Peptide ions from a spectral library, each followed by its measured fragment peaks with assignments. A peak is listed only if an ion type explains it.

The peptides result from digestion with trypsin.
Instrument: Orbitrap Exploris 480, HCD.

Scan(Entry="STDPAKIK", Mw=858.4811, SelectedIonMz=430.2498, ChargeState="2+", data=[(129.103,45.0,"y1-H2O"),(130.087,6.5,"y1-NH3"),(147.113,13.1,"y1"),(161.093,34.4,"a2"),(171.077,32.4,"b2-H2O"),(189.088,29.5,"b2"),(200.140,5.1,"int(AK)"),(217.084,8.2,"int(TD)"),(242.189,2.9,"y2-H2O"),(260.199,5.6,"y2"),(278.696,19.2,"y5++"),(286.105,22.7,"b3-H2O"),(297.194,13.1,"int(PAK)"),(304.116,7.3,"b3"),(336.210,9.8,"y6++"),(377.731,3.3,"y7-H2O++"),(388.295,4.5,"y3"),(410.279,17.3,"int(PAKI)"),(421.246,5.8,"p-H2O++"),(421.740,5.5,"p-NH3++"),(459.332,9.4,"y4"),(556.384,100.0,"y5"),(653.403,3.8,"y6-H2O"),(654.380,3.0,"y6-NH3"),(671.412,48.8,"y6"),(713.385,5.1,"b7"),(772.458,4.6,"y7")])
P(correct): 99%